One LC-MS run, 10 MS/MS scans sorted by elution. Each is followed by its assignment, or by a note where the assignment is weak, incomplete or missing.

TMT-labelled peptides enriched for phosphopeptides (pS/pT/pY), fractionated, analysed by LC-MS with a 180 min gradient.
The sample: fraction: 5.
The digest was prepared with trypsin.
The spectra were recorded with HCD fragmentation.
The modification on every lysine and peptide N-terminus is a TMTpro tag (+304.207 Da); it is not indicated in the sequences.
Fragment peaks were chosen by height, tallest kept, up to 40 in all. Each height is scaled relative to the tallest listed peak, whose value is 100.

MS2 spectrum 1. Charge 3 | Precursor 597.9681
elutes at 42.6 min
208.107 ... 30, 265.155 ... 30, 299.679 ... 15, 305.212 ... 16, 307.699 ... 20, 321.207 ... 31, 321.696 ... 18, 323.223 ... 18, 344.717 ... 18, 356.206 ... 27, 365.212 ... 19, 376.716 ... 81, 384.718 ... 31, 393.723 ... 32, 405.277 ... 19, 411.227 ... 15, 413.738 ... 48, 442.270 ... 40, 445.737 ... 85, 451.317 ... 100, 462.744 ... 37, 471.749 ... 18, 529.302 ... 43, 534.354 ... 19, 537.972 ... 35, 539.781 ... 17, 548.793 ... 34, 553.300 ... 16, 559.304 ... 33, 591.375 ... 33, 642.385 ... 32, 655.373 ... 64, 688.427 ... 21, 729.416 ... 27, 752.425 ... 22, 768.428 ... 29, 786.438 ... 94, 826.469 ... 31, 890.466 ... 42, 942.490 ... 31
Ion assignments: b2^2 265.155; y2^2 299.679; intact tag 305.212; b3^2 321.696; y4-CH4SO^2 344.717; b4-H2O^2 356.206; b4^2 365.212; y4^2 376.716; b5-H2O^2 384.718; b5^2 393.723; y5-H3PO4^2 411.227; b1 442.270; y1 451.317; b7-H3PO4^2 471.749; b2 529.302; y2-CH4SO 534.354; y3-CH4SO 591.375; b3 642.385; y3 655.373; y4-CH4SO 688.427; b4 729.416; y4 752.425; b5-H2O 768.428; b5 786.438; b7-H3PO4 942.490
Sequence: HSLSGSS(+79.97)PGM(+15.99)K
Chance of being right: 90%
Not ruled out: HSLSGS(+79.97)SPGM(+15.99)K 5%
Localization is not certain.
Calculated mass: 1790.8883 Da
Bonds covered: 9 of 10

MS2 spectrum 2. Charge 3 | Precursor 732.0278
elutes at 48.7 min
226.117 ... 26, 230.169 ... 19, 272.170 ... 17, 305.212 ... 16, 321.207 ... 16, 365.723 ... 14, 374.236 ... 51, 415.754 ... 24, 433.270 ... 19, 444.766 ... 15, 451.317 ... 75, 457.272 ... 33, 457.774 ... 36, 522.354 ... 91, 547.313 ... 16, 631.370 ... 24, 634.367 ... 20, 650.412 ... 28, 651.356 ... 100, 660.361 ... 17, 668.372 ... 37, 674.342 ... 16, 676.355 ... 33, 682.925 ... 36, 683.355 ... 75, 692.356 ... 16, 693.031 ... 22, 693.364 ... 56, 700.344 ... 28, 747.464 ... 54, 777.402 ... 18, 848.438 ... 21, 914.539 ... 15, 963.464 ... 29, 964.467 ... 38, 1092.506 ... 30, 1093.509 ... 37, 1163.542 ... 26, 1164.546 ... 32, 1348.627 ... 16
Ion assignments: internal PQ 226.117; intact tag 305.212; y4-NH3^2 365.723; y4^2 374.236; y5-H3PO4^2 415.754; b1 433.270; y1 451.317; y2 522.354; b2 547.313; y3 650.412; b3 676.355; y4 747.464; b4 777.402; b5 848.438; b6 963.464; b6 iso1 964.467; b7 1092.506; b7 iso1 1093.509; b8 1163.542; b8 iso1 1164.546
Sequence: QNETADEATT(+79.97)PQAK as its M+2 isotope
Chance of being right: 95%
Not ruled out: QNETADEAT(+79.97)TPQAK as its M+2 isotope 5%
Localization is not certain.
Calculated mass: 2191.0655 Da
Bonds covered: 12 of 13

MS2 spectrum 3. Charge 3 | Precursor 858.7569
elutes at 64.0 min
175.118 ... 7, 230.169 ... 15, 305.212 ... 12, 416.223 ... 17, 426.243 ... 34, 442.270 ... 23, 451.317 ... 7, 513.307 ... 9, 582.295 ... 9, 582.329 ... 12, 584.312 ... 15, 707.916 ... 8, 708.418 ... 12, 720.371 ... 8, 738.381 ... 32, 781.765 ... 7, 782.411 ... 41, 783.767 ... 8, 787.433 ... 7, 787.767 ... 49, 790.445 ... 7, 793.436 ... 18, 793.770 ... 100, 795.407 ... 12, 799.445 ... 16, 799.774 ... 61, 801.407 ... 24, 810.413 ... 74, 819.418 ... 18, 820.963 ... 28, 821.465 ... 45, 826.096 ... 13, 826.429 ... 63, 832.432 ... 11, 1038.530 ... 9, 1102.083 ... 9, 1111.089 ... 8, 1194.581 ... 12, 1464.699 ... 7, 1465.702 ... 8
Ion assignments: y1 175.118; intact tag 305.212; y4 416.223; b1 442.270; b2 513.307; b3-H3PO4 582.329; y6 584.312; y11^2 707.916; y11^2 iso1 708.418; y8 782.411; y13^2 820.963; y13^2 iso1 821.465; precursor-H3PO4^3 826.096
Sequence: HAS(+79.97)SS(+79.97)PESLKPTPAPGSR
Chance of being right: 45%
Not ruled out: HASS(+79.97)S(+79.97)PESLKPTPAPGSR 35%; HAS(+79.97)S(+79.97)SPESLKPTPAPGSR 15%
Localization is not certain.

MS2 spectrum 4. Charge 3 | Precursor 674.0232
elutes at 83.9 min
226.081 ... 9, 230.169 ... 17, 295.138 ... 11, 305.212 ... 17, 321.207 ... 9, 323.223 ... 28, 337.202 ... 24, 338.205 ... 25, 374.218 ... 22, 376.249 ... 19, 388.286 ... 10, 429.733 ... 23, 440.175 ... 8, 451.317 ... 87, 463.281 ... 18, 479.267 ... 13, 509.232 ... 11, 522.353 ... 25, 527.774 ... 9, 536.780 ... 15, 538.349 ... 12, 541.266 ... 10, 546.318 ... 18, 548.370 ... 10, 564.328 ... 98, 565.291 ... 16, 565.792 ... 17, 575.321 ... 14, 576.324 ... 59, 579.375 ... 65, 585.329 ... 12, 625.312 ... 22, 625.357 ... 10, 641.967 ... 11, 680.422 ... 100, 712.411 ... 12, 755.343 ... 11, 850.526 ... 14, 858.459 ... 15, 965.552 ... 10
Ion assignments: intact tag 305.212; b1 376.249; y1 451.317; b2 463.281; y2 522.353; b3-H2O 546.318; b3 564.328; y3 579.375; y4 680.422; y6 850.526; b6-H3PO4 858.459; y7 965.552
Sequence: ASTPS(+79.97)QVN(+0.98)GITGAK
Chance of being right: 90%
Calculated mass: 2019.0535 Da
Bonds covered: 9 of 13

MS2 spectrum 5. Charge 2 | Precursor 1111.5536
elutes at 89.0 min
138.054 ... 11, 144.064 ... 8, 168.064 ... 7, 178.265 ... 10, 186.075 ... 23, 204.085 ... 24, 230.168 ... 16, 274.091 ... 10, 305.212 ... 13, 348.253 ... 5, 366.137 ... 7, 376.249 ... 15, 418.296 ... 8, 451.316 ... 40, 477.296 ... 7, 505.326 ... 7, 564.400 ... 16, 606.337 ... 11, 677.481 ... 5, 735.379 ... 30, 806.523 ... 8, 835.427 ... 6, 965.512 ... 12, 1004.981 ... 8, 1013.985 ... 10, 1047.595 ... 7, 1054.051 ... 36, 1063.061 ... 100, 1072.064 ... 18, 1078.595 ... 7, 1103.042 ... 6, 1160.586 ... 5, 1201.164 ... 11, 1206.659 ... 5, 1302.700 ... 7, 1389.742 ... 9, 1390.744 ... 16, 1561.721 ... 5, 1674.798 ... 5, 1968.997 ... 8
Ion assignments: intact tag 305.212; a1 348.253; b1 376.249; y1 451.316; b2 477.296; y2 564.400; b3 606.337; y3 677.481; b4 735.379; y4 806.523; y7-H3PO4 1047.595; precursor-NH3^2 1103.042; y11-H3PO4 1389.742
Sequence: ATEEPSGTGS(+79.97)DELIK
Chance of being right: 75%
Not ruled out: ATEEPS(+79.97)GTGSDELIK 15%; ATEEPSGT(+79.97)GSDELIK 10%
Localization is not certain.

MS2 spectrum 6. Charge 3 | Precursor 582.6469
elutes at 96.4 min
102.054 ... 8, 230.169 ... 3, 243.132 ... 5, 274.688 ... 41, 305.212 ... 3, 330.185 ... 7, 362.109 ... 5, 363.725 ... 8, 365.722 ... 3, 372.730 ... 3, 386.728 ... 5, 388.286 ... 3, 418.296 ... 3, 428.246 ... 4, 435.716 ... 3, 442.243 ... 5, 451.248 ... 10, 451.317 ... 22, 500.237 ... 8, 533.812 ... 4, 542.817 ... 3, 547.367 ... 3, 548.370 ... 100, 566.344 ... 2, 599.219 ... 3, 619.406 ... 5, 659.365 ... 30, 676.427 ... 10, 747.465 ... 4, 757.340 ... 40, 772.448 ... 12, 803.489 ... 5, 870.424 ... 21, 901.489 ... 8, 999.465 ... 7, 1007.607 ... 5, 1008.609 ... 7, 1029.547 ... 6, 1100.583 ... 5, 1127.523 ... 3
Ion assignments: imm E 102.054; internal LE 243.132; y2^2 274.688; intact tag 305.212; y5-NH3^2 365.722; b1 418.296; y1 451.317; y2 548.370; y3 619.406; b4-H3PO4 659.365; y4 676.427; y5 747.465; b4 757.340; b5-H3PO4 772.448; b5 870.424; b6-H3PO4 901.489; b6 999.465; b8-H3PO4 1029.547; b9-H3PO4 1100.583; b8 1127.523
Sequence: LS(+79.97)GDLEAGAPK
Chance of being right: 98%
Calculated mass: 1744.9258 Da
Bonds covered: 8 of 10

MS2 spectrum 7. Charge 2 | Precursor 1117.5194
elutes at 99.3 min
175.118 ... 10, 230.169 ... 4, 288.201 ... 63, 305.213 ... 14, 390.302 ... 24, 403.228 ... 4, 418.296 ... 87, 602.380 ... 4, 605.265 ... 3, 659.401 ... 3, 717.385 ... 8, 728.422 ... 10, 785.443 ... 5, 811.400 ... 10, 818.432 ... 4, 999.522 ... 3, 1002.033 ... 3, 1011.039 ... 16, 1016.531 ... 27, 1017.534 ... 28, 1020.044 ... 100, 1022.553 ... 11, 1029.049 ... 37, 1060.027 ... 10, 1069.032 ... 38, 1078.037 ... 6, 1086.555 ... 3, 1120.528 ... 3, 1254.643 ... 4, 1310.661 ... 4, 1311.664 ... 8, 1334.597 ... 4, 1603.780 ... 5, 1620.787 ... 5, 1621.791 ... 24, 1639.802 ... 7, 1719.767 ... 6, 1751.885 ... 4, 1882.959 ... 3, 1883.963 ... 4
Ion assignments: y1 175.118; y2 288.201; intact tag 305.213; a1 390.302; y3 403.228; b1 418.296; b3 602.380; b4 659.401; y7 717.385; b5-H3PO4 728.422; b6-H3PO4 785.443; y8 818.432; y10 1016.531; y10 iso1 1017.534; b9-H3PO4 1120.528; y14-H3PO4 1310.661; y13-NH3 1334.597
Sequence: LPSGS(+79.97)GPAS(+79.97)PTTGSAVDIR
Chance of being right: 99%
Calculated mass: 2233.0353 Da
Bonds covered: 9 of 18

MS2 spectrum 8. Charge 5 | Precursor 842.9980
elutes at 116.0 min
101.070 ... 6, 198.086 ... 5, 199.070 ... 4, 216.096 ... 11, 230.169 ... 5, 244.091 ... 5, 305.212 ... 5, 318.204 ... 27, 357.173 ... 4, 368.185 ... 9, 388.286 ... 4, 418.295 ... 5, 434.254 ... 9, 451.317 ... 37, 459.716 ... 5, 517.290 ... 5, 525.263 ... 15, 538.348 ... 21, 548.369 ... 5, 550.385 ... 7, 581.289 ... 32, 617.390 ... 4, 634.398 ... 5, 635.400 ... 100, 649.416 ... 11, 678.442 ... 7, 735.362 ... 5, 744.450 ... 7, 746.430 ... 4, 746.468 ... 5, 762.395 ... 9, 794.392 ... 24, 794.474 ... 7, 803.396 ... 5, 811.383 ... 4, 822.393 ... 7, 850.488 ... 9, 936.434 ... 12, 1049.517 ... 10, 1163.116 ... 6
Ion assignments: imm Q 101.070; internal QS-H2O 198.086; internal QS 216.096; internal DQ 244.091; intact tag 305.212; y3^2 318.204; internal NIE 357.173; b1 434.254; y1 451.317; b2-CH4SO 517.290; y2 538.348; b2 581.289; y3-H2O 617.390; y3 635.400; b4 735.362; y4-NH3 746.430; b5 822.393; y5 850.488; b6 936.434; b7 1049.517
Sequence: EM(+15.99)PGSNIES(+79.97)S(+79.97)PEVEERPAVLSALDQSQSQPSK
Chance of being right: 25%
Not ruled out: EM(+15.99)PGSNIESS(+79.97)PEVEERPAVLSALDQS(+79.97)QSQPSK 20%; EM(+15.99)PGSNIESS(+79.97)PEVEERPAVLS(+79.97)ALDQSQSQPSK 15%; EM(+15.99)PGSNIES(+79.97)SPEVEERPAVLSALDQS(+79.97)QSQPSK 10%
Localization is not certain.

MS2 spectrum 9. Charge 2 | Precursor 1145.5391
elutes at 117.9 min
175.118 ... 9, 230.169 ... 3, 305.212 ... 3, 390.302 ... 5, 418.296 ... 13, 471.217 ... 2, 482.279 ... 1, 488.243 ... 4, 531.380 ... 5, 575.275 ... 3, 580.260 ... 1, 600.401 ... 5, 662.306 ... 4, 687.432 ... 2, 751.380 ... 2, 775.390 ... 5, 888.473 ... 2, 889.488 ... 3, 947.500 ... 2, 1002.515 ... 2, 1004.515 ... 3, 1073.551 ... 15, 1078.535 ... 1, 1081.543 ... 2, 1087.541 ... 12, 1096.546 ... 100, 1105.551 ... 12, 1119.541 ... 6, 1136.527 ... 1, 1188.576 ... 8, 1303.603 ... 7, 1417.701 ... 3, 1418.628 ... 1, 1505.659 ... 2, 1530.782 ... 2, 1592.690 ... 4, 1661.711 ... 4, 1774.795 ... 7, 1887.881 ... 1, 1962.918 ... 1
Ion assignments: y1 175.118; intact tag 305.212; a1 390.302; b1 418.296; y4-NH3 471.217; y4 488.243; b2 531.380; y5 575.275; b3-H3PO4 600.401; y6 662.306; b4-H3PO4 687.432; y7 775.390; y8 888.473; b6-H3PO4 889.488; y9 1002.515; b7-H3PO4 1004.515; y10 1073.551; precursor-H3PO4^2 1096.546; b8-H3PO4 1119.541; precursor-H2O^2 1136.527; y11 1188.576; y12 1303.603; b11-H3PO4 1417.701; y13 1418.628; y14 1505.659; b12-H3PO4 1530.782; y15 1592.690; y16-H3PO4 1661.711; y17-H3PO4 1774.795
Sequence: LLS(+79.97)SSDDDANILSSPTDR
Chance of being right: 98%
Calculated mass: 2289.0698 Da
Bonds covered: 15 of 17

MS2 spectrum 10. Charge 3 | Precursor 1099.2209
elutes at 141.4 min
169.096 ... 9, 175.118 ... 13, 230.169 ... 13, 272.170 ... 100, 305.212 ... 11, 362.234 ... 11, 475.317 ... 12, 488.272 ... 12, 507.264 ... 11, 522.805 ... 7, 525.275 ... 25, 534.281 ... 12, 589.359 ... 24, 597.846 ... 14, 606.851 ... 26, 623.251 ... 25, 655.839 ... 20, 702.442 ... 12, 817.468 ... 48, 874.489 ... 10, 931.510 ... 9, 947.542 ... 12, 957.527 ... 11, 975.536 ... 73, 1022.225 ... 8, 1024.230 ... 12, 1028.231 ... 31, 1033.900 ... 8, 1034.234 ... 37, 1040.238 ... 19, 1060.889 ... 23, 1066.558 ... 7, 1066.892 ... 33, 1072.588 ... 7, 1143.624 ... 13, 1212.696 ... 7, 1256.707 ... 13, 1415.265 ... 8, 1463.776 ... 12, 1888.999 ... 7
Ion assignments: internal PA 169.096; y1 175.118; y2 272.170; intact tag 305.212; b1 362.234; b2 475.317; y7-H3PO4^2 522.805; y5-H3PO4 525.275; b3 589.359; y9-H3PO4^2 606.851; y5 623.251; y9^2 655.839; b4 702.442; b5 817.468; b6 874.489; a7 947.542; b7-H2O 957.527; b7 975.536; precursor-H3PO4^3 1066.558; b8 1072.588; b9 1143.624; y9-H3PO4 1212.696; b10 1256.707
Sequence: GLNLDGTPALSTLGGFS(+79.97)PASKPSS(+79.97)PR
Chance of being right: 80%
Not ruled out: GLNLDGTPALS(+79.97)TLGGFSPASKPSS(+79.97)PR 5%; GLNLDGTPALSTLGGFS(+79.97)PASKPS(+79.97)SPR 5%; GLNLDGTPALST(+79.97)LGGFSPASKPSS(+79.97)PR 5%
Localization is not certain.